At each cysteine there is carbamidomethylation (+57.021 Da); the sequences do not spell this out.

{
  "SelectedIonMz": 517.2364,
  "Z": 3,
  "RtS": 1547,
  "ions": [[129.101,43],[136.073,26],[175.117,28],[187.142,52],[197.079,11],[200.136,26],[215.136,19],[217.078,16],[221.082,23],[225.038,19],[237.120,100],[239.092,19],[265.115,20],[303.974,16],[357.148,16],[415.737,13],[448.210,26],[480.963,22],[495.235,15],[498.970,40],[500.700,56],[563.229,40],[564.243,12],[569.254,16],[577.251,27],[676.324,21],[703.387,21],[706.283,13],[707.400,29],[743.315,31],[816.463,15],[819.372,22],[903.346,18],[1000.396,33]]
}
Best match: TYATIPCSSPHCR 0.99
Formula: C64H100N20O21S2
Calculated mass: 1548.6813 Da
Error: +3.9 ppm
Bond coverage: 6 of 12
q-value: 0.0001
Residues whose order the peaks leave open: T1-Y2, A3-I5, P10-C12
Interpreted peaks:
136.073,imm. Y
175.117,y1
237.120,a2
265.115,b2
500.700,y8++
569.254,y4
743.315,y6
903.346,y7
1000.396,y8

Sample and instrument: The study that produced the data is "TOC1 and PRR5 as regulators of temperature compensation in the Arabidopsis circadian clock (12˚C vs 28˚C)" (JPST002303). Origin (species): Arabidopsis thaliana. The digestion used trypsin. Instrument: Orbitrap Exploris 480 (fragmentation by HCD).